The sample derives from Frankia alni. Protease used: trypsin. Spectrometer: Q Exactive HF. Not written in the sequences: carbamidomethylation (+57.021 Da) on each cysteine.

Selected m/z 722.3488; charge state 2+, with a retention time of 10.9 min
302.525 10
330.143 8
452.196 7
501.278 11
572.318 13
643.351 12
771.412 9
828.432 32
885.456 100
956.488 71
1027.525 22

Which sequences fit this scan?
SAGGGSAAGGGAAAGPTAR
Conf.: 99%

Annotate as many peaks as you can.
330.143: b5; 501.278: y5; 572.318: y6; 643.351: y7; 771.412: y9; 828.432: y10; 885.456: y11; 956.488: y12; 1027.525: y13

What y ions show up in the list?
y5, y6, y7, y9, y10, y11, y12 and y13.

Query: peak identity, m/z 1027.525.
m/z 1027.525 is labelled y13, which refers to the last 13 residues (AAGGGAAAGPTAR), charge 1+.

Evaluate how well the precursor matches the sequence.
Compared with the calculated m/z (722.3504), the error amounts to -2.2 ppm.